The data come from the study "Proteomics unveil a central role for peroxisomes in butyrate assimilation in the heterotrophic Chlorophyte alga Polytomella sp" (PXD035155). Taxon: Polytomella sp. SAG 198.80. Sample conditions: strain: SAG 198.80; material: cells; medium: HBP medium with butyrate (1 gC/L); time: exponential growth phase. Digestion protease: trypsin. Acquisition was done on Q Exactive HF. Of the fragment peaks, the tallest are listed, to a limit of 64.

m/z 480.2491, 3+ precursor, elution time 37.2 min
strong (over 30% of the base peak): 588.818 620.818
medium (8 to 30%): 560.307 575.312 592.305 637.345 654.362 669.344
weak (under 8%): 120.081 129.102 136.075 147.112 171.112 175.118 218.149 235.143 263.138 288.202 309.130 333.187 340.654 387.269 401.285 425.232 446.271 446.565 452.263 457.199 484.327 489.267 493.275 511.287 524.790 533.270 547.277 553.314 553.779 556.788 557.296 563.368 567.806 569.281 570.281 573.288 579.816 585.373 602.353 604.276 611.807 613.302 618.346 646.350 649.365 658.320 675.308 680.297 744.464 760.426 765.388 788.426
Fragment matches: none made
Suggested sequence: no reliable match
Neutral mass: 1437.725 Da